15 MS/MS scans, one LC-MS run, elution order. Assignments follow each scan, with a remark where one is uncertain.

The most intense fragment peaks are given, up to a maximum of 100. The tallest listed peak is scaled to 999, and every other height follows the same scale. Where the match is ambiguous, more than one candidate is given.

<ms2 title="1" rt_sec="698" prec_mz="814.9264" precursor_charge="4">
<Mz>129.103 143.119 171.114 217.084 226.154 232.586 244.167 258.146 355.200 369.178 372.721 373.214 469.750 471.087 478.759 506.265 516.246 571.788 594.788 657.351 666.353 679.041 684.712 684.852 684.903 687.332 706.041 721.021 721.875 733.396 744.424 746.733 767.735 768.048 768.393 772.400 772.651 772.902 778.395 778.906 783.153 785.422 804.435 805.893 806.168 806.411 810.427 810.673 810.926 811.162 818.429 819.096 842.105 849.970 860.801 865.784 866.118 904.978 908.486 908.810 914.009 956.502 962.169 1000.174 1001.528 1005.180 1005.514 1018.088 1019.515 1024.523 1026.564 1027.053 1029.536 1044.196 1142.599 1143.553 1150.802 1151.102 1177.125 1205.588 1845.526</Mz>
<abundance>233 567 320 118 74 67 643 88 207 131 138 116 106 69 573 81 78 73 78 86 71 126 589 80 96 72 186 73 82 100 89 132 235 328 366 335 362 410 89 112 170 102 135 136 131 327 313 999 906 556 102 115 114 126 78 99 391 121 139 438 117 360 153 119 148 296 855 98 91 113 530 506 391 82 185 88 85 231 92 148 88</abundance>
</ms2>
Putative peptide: no confident match

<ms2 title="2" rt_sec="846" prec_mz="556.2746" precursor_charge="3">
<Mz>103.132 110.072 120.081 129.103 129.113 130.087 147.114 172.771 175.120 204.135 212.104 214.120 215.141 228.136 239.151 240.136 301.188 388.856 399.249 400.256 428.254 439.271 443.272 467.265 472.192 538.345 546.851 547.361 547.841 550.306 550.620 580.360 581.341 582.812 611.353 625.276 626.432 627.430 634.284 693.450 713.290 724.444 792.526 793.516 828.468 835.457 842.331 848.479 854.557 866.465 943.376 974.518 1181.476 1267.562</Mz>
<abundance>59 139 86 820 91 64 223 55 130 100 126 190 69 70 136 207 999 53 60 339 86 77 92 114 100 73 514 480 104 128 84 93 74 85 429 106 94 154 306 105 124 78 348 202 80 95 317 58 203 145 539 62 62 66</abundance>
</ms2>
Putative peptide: none found

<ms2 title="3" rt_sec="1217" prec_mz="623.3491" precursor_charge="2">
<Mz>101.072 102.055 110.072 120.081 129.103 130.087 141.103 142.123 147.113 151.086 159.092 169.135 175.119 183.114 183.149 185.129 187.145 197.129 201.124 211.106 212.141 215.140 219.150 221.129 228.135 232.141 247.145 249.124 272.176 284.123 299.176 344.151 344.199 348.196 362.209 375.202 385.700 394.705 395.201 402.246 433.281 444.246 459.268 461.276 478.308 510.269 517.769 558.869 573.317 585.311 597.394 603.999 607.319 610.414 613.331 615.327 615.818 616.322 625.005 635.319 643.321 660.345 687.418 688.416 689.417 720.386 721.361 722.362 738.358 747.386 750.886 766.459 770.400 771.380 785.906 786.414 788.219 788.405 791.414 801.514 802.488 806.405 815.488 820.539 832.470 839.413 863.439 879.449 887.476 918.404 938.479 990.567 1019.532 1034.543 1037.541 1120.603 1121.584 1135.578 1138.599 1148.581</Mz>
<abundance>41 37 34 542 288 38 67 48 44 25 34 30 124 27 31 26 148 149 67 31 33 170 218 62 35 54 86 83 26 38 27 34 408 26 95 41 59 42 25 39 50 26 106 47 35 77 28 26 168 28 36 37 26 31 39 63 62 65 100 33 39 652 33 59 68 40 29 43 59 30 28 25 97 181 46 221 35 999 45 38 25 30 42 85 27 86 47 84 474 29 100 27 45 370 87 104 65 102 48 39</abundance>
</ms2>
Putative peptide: unassigned

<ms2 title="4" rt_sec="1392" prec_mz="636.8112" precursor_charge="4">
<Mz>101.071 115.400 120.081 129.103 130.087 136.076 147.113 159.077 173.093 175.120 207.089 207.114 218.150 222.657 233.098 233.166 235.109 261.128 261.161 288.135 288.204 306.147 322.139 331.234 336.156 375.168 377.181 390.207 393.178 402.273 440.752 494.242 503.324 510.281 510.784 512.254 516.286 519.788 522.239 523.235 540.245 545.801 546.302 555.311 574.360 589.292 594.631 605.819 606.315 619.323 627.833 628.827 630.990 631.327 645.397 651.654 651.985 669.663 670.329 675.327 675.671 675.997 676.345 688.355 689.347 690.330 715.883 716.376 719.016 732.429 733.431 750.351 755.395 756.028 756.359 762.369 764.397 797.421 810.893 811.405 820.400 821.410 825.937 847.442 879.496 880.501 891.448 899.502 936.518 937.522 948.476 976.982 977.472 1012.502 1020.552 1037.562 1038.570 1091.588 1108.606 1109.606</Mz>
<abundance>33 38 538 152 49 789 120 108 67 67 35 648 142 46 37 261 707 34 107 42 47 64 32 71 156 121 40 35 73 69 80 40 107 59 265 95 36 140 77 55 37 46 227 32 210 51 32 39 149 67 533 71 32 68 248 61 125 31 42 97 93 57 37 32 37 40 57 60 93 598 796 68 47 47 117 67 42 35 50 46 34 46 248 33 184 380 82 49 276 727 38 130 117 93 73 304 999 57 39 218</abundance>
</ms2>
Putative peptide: FLEMAGNMGYHYVNKTEDIRR
Posterior probability: 0.99
Alternatives: none found
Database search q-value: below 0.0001
Protein's organism: Acididesulfobacillus acetoxydans
Matched peaks: 120.081: imm F, 136.076: imm Y, 175.120: y1, 222.657: y3²⁺, 233.166: a2, 261.161: b2, 390.207: b3, 516.286: y8²⁺, 594.631: y14³⁺, 651.654: y16³⁺, 651.985: y16³⁺+i, 675.327: y17³⁺, 715.883: y11²⁺, 719.016: y18³⁺, 797.421: y12²⁺, 825.937: y13²⁺, 891.448: y14²⁺, 899.502: y7-H2O, 948.476: y15²⁺, 976.982: y16²⁺, 1012.502: y17²⁺
Likely also present: YATGFSAATALAK [z=2] - 147.113: y1, 218.150: y2, 235.109: b2, 331.234: y3, 336.156: b3, 393.178: b4, 402.273: y4, 503.324: y5, 540.245: b5, 574.360: y6, 645.397: y7, 732.429: y8, 879.496: y9, 936.518: y10, 1108.606: y12

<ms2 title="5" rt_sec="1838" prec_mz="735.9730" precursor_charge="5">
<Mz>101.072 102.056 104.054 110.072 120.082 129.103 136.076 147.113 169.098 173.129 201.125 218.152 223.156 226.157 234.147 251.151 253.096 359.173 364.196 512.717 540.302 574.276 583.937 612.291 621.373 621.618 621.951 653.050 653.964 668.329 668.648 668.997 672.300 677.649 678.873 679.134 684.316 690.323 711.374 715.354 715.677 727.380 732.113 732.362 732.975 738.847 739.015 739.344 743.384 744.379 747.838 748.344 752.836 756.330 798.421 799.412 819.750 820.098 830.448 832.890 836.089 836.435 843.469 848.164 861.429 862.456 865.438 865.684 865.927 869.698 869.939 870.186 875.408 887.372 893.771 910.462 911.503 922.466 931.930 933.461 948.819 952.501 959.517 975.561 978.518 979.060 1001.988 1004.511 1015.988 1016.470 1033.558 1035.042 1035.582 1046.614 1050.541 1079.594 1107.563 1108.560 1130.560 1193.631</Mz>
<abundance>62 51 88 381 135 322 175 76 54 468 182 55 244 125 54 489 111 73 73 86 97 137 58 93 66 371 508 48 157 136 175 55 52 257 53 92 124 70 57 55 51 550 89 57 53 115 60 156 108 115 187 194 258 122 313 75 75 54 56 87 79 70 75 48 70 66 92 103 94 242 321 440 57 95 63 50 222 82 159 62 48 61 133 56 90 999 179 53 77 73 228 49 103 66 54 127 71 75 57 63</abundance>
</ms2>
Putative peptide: none found

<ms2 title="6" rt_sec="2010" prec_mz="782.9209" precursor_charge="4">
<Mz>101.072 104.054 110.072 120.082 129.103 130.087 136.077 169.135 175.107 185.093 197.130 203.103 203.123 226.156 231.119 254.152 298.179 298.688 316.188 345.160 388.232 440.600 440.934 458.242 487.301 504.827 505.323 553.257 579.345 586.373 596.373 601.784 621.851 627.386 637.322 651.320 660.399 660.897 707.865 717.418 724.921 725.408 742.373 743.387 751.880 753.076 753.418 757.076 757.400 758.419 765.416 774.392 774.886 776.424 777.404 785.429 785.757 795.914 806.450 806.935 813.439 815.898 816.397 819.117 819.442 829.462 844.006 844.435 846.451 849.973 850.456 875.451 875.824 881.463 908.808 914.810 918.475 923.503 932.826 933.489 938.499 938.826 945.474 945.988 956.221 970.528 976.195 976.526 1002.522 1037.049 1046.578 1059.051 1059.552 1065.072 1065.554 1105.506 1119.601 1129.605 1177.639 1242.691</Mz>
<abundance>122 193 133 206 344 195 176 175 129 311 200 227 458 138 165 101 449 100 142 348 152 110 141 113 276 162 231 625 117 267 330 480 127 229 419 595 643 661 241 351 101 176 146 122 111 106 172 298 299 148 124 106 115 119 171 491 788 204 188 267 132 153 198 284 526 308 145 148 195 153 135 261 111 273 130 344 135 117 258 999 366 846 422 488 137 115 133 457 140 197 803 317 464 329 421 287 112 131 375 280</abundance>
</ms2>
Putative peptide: TTLATWTPKGPEFSYEPVDVSLIPPRAR
Posterior probability: 0.99
Alternatives: none found
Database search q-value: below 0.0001
Protein's organism: Acididesulfobacillus acetoxydans
Matched peaks: 120.082: imm F, 136.077: imm Y, 175.107: a2, 185.093: b2-H2O, 203.103: b2, 298.179: b3-H2O, 298.688: y5²⁺, 316.188: b3, 440.600: y12³⁺, 440.934: y12³⁺+i, 504.827: y9²⁺, 579.345: y5-NH3, 596.373: y5, 660.399: y12²⁺, 660.897: y12²⁺+i, 724.921: y13²⁺, 753.076: y20³⁺, 753.418: y20³⁺+i, 757.400: b7-H2O, 785.429: y21³⁺, 785.757: y21³⁺+i, 806.450: y14²⁺, 819.117: y22³⁺, 849.973: y15²⁺, 914.810: y24³⁺, 923.503: y16²⁺, 938.499: y25³⁺, 938.826: y25³⁺+i, 945.474: b17-NH3²⁺, 976.195: y26³⁺, 1065.072: y19²⁺, 1177.639: y21²⁺
Likely also present: MVNIAMHGHNPVLSEMVVAAAR [z=3] - 231.119: b2, 345.160: b3, 388.232: y4, 487.301: y5, 586.373: y6, 717.418: y7, 933.489: y9, 1046.578: y10, 1105.506: b10, 1242.691: y12

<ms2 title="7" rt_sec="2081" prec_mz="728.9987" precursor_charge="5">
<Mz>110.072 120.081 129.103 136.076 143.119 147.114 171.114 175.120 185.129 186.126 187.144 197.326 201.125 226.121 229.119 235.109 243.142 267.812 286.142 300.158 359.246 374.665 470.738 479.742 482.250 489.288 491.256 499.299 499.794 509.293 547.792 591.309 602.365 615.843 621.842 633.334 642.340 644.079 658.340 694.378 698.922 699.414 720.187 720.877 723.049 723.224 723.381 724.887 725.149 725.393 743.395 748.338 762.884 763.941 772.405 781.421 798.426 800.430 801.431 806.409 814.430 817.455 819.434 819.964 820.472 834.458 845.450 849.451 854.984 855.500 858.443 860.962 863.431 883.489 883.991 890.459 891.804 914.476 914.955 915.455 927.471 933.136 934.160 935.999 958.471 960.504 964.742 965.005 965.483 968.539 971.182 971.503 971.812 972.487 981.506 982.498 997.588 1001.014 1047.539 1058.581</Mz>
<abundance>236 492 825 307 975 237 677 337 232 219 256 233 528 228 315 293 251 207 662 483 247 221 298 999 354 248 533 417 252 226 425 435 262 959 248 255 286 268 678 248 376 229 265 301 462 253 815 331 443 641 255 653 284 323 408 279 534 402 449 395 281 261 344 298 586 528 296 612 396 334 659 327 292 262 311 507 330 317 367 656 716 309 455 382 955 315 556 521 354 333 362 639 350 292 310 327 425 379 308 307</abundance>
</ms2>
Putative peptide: not identified

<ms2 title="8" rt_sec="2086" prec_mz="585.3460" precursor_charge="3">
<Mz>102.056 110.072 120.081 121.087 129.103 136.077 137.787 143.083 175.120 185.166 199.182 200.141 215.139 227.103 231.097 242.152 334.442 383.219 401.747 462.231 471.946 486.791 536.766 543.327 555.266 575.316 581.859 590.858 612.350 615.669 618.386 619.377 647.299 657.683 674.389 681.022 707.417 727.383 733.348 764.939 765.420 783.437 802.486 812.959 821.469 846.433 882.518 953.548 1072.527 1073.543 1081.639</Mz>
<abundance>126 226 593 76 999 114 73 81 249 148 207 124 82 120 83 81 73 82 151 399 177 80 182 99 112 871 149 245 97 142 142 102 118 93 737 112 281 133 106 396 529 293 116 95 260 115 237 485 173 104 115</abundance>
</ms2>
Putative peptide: no peptide assigned

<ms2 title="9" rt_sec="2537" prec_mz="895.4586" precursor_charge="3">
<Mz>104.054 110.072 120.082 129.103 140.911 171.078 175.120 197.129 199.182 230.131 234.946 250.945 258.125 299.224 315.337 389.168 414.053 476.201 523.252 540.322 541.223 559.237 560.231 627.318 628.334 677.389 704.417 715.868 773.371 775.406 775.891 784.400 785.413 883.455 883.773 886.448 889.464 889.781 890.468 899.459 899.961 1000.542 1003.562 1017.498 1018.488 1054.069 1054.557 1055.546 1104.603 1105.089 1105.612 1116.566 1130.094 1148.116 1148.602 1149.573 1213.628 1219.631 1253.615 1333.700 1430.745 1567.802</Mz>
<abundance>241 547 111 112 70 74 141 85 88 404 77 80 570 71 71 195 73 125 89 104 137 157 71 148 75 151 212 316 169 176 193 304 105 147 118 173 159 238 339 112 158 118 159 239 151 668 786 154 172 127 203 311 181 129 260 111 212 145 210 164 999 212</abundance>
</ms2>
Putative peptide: (pyro)-QFMSTPVIMVHPNDTIADTIALMR
Posterior probability: 0.90
Alternatives: none found
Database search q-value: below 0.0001
Protein's organism: Acididesulfobacillus acetoxydans
Matched peaks: 104.054: imm M, 110.072: imm H, 120.082: imm F, 175.120: y1, 197.129: int PV, 540.322: int PVIMV, 560.231: b5-H2O, 677.389: int PVIMVH, 704.417: y6, 715.868: y13²⁺, 775.406: y14-H2O²⁺, 775.891: y14-NH3²⁺, 784.400: y14²⁺, 889.464: precursor-H2O³⁺, 889.781: precursor-NH3³⁺, 890.468: y8, 899.459: y16²⁺, 899.961: y16²⁺+i, 1003.562: y9, 1018.488: b9, 1054.069: y19²⁺, 1104.603: y10, 1105.612: y10+i, 1148.116: y21²⁺, 1213.628: y22²⁺, 1219.631: y11, 1333.700: y12, 1430.745: y13, 1567.802: y14

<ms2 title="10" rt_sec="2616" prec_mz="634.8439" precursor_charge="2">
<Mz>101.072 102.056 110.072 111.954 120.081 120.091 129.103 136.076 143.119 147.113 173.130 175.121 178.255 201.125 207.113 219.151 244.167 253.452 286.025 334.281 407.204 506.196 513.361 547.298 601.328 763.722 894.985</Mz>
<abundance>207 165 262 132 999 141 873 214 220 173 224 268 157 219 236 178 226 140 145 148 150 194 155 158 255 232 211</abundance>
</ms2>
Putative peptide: none found

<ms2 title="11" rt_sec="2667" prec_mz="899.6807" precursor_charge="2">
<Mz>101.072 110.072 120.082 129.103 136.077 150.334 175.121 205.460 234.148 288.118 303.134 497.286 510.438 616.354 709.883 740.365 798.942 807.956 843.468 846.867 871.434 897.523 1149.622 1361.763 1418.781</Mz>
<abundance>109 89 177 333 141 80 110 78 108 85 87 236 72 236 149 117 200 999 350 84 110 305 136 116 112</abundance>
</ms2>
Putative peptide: not identified

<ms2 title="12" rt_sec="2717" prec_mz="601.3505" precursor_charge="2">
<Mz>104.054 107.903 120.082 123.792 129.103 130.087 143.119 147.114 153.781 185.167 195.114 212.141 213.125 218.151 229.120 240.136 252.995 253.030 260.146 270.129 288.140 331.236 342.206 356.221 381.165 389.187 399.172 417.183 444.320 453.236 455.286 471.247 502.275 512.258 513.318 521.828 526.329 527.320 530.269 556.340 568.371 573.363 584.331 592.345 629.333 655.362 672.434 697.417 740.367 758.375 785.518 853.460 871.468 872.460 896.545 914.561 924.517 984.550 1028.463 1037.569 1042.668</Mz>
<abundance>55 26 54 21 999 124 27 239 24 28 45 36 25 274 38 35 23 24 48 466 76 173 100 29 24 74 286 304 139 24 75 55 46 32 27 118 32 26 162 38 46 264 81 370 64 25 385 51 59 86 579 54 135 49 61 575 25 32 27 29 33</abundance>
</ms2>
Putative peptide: EMVK(ac)VLEALK
Posterior probability: 0.30
Alternatives: EMVK(ac)VELALK, probability 0.20; (ac)-EMVKVLEALK, probability 0.10; none of these, probability 0.40
Matched peaks (first sequence): 104.054: imm M, 129.103: y1-H2O, 130.087: y1-NH3, 143.119: imm K(ac), 147.114: y1, 331.236: y3, 342.206: int VLE, 502.275: a4, 512.258: b4-H2O, 530.269: b4, 556.340: y5-NH3, 573.363: y5, 592.345: precursor-H2O²⁺, 629.333: b5, 672.434: y6, 853.460: b7-H2O, 871.468: b7, 1037.569: b9-H2O

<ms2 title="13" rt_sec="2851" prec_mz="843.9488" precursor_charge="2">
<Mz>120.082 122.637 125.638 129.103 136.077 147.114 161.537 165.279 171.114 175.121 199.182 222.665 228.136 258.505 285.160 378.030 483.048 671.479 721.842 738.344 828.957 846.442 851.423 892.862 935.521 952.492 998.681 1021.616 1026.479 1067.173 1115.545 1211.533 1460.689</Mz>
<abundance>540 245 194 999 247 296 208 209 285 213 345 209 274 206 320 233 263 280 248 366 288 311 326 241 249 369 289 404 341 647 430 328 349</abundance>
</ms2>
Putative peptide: LLPTFYTLFEEASR
Posterior probability: 0.90
Alternatives: none found
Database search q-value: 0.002
Protein's organism: Acididesulfobacillus acetoxydans
Matched peaks: 120.082: imm F, 136.077: imm Y, 175.121: y1, 199.182: a2, 721.842: y12-H2O²⁺, 738.344: y6, 851.423: y7, 952.492: y8, 1115.545: y9, 1460.689: y12

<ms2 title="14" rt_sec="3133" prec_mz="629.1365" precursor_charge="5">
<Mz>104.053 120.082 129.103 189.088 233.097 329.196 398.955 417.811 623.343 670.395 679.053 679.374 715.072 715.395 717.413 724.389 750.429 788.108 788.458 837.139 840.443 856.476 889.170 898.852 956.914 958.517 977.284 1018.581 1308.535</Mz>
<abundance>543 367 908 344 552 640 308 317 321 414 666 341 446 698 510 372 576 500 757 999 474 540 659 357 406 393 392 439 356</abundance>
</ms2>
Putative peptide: not identified

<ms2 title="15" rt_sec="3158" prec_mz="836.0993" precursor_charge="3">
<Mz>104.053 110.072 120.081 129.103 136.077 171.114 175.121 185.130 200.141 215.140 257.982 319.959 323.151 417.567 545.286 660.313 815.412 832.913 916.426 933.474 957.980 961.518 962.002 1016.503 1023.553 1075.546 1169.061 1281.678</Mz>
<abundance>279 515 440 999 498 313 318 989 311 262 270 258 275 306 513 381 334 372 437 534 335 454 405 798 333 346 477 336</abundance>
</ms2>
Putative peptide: unidentified

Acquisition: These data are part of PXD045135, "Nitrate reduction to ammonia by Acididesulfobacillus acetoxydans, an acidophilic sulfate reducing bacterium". Origin (species): Acididesulfobacillus acetoxydans. Experimental condition: strain: DSM 29876; material: cells; medium: anoxic basal medium with glycerol and yeast extract; time: mid-exponential phase; treatment: nitrate as electron acceptor (20 mM nitrate). Peptides were generated by digestion with trypsin. The instrument in this experiment was Orbitrap Exploris 480; ions were fragmented by HCD.